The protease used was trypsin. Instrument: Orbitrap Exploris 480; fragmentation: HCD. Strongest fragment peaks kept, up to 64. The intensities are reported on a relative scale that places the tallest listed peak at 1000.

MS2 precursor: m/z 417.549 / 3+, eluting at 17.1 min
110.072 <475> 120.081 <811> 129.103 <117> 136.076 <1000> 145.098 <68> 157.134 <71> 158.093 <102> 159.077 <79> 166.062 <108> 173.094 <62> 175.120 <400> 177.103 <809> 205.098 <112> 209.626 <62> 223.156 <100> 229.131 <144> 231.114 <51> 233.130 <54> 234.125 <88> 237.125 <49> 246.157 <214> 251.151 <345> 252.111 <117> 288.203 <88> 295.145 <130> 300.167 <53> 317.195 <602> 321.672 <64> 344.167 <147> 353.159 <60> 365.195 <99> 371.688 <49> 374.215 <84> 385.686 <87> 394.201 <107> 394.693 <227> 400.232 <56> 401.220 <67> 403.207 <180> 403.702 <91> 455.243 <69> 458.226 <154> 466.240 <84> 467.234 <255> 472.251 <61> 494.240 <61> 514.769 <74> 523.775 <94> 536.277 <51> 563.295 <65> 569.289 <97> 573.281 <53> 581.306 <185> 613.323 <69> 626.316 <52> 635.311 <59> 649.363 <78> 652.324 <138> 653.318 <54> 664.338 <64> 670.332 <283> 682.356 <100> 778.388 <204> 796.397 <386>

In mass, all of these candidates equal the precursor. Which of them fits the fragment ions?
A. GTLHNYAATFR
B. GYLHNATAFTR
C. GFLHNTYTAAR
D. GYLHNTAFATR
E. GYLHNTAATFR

Choose C, GFLHNTYTAAR. b and y ions that find a matching peak: 2 for A, 1 for B, 13 for C, 1 for D and 1 for E.

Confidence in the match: near certain
Assignments:
- y1 +R, 175.120
- y2 +A, 246.157
- y3 +A, 317.195
- y4 2+ +T, 209.626
- y5 +Y, 581.306
- y6 +T, 682.356
- y7 +N, 796.397
- y8 2+ +H, 467.234
- y9 2+ +L, 523.775
- b2 +GF, 205.098
- b4 +LH, 455.243
- b5 +N, 569.289
- b6 +T, 670.332
- y1-NH3, 158.093
- y2-NH3, 229.131
- y4-H2O, 400.232
- y4-NH3, 401.220
- y5-H2O, 563.295
- y6-H2O, 664.338
- y7-H2O, 778.388
- y8-H2O 2+, 458.226
- y9-H2O 2+, 514.769
- b6-H2O, 652.324
- b9-H2O 2+, 494.240
- a2, 177.103
- TA-CO internal, 145.098
- TA internal, 173.094
- LH-CO internal, 223.156
- LH internal, 251.151
- HN internal, 252.111
- HNT internal, 353.159
- LHN internal, 365.195
- LHNT internal, 466.240
- imm. H, 110.072
- imm. F, 120.081
- imm. Y, 136.076